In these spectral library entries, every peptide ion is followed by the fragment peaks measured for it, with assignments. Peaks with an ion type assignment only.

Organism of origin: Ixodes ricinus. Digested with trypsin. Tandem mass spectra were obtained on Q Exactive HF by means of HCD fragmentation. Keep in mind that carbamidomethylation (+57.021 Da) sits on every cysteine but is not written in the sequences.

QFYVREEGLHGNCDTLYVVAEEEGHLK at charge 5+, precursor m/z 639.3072
102.0556 7 Imm-E
110.0714 8 Imm-H
120.0811 7 Imm-F
129.1024 7 y1-H2O
130.0861 6 y1-NH3
136.0758 100 Imm-Y
147.1128 8 y1
201.0875 6 int AE
235.1446 15 int YV-CO
263.1388 8 int YV
397.2560 6 y3
412.2054 7 b6²⁺
454.2758 11 y4
456.7242 8 y8²⁺
583.3181 12 y5
621.8019 6 b10-NH3²⁺
712.3653 18 y6
805.3882 5 b6-H2O
823.3848 10 y7-H2O
841.4109 28 y7
844.8568 15 b14-NH3²⁺
853.3645 9 b14²⁺
894.8907 27 b15-H2O²⁺
903.9066 17 b15²⁺
912.4424 49 y8
929.9249 7 y16-H2O²⁺
951.4374 20 b16-H2O²⁺
951.9308 30 b16-NH3²⁺
960.4344 20 b16²⁺
1011.5054 27 y9
1032.9570 9 b17-H2O²⁺
1033.4630 15 b17-NH3²⁺
1041.9741 8 b17²⁺
1105.5348 6 b9-NH3
1110.5808 6 y10
Conf.: 0.99

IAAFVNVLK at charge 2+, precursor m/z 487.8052
120.0814 41 Imm-F
129.1024 17 y1-H2O
157.1337 97 a2
185.1287 100 b2
214.1183 17 int VN
260.1967 25 y2
460.2591 17 int FVNV
473.3105 23 y4
572.3755 26 y5
719.4457 34 y6
790.4785 80 y7
861.5204 63 y8
Conf.: 0.99

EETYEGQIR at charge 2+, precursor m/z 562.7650
102.0553 5 a1
136.0758 60 Imm-Y
158.0934 2 y1-NH3
175.1192 21 y1
186.0881 3 int GQ
231.0979 28 a2
237.1237 34 int TY-CO
241.0825 20 b2-H2O
247.1069 2 int TY-H2O
259.0930 17 b2
265.1186 12 int TY
271.1773 7 y2-NH3
288.2032 11 y2
293.1137 8 int YE
297.1185 3 int EGQ-H2O
315.1311 3 int EGQ
342.1298 19 b3-H2O
360.1414 3 b3
383.1960 2 y6²⁺
416.2629 4 y3
456.2569 5 y4-NH3
473.2836 95 y4
505.1930 2 b4-H2O
584.3143 15 y5-H2O
585.3019 4 y5-NH3
602.3261 100 y5
765.3884 51 y6
848.4316 3 y7-H2O
866.4368 56 y7
977.4662 2 y8-H2O
Conf.: 0.99

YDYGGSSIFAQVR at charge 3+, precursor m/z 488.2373
120.0810 72 Imm-F
136.0762 56 Imm-Y
175.1192 29 y1
274.1873 11 y2
347.1731 17 int FAQ
402.2461 28 y3
473.2847 61 y4
620.3527 100 y5
Conf.: 0.99